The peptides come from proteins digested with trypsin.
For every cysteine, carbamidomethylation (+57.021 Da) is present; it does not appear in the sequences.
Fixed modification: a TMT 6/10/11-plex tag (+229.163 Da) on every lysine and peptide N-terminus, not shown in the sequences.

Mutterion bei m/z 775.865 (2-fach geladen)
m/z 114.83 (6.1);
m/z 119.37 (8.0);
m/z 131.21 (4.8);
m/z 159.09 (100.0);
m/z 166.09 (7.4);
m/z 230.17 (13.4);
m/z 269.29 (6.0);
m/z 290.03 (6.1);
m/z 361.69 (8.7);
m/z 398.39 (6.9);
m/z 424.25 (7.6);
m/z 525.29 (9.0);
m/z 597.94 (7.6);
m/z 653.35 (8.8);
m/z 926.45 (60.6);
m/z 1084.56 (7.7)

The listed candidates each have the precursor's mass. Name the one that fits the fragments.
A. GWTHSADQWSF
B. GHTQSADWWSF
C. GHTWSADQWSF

GHTQSADWWSF, choice B.

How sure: confident
Fragment matches: 159.09 [immonium W] | 166.09 [y_1] | 230.17 [tag ion] | 361.69 [b_5-H2O^2] | 424.25 [b_2] | 525.29 [b_3] | 653.35 [b_4] | 926.45 [b_7]